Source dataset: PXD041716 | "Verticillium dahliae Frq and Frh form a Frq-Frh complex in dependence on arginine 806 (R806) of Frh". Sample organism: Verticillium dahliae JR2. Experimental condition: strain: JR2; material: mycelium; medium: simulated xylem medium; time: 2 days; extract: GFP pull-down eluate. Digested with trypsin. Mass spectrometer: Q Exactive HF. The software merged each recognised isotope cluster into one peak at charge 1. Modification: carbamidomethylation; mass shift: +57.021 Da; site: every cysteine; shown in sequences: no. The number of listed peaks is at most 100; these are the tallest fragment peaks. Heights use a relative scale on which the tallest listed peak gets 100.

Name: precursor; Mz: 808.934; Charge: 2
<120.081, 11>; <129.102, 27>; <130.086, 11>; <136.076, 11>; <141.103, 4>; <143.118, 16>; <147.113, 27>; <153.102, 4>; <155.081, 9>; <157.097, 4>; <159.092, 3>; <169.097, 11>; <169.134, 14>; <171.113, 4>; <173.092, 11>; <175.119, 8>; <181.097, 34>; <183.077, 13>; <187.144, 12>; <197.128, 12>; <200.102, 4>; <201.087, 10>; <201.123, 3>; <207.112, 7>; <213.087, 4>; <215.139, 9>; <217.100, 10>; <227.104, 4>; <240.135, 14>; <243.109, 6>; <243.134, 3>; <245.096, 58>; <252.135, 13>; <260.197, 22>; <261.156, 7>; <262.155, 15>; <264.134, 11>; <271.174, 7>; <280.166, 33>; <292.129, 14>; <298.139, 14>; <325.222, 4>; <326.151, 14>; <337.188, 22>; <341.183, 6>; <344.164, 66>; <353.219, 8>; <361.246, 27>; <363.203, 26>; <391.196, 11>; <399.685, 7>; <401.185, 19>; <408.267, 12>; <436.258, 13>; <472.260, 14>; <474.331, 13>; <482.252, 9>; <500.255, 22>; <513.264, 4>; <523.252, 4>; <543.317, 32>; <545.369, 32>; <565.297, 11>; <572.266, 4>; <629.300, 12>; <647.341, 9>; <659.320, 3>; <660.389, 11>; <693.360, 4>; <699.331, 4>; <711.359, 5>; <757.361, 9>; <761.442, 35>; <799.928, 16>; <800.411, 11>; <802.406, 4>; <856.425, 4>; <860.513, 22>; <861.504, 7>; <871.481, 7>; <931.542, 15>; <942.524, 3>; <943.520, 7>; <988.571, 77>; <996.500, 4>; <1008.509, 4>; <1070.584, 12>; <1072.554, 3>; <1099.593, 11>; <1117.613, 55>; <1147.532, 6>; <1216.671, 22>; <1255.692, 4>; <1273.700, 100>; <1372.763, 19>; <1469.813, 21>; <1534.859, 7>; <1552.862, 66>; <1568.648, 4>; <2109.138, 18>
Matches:
* M[Oxidation]PVGVEGAVTDALTLK - near certain
Formula: C70H121N17O24S | Calculated mass: 1615.8491 Da | Bonds covered: 15 of 15 | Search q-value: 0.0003 | Peptide ends: one end was not made by the enzyme
Ion assignments: 147.113 = y1, 260.197 = y2, 361.246 = y3, 474.331 = y4, 545.369 = y5, 660.389 = y6, 761.442 = y7, 860.513 = y8, 931.542 = y9, 988.571 = y10, 1117.613 = y11, 1216.671 = y12, 1273.700 = y13, 1372.763 = y14, 1469.813 = y15, 245.096 = b2, 344.164 = b3, 401.185 = b4, 500.255 = b5, 629.300 = b6, 757.361 = b8, 856.425 = b9, 129.102 = y1-H2O, 130.086 = y1-NH3, 1099.593 = y11-H2O, 1255.692 = y13-H2O, 181.097 = b2-CH4SO, 280.166 = b3-CH4SO, 326.151 = b3-H2O, 337.188 = b4-CH4SO, 436.258 = b5-CH4SO, 482.252 = b5-H2O, 565.297 = b6-CH4SO, 693.360 = b8-CH4SO, 217.100 = a2, 472.260 = a5, 799.928 = precursor-H2O 2+, 800.411 = precursor-NH3 2+, 143.118 = internal-AV-CO, 157.097 = internal-VG, 169.134 = internal-PV-CO, 171.113 = internal-AV, 187.144 = internal-LT-CO, 197.128 = internal-PV, 201.123 = internal-VT, 215.139 = internal-LT, 353.219 = internal-PVGV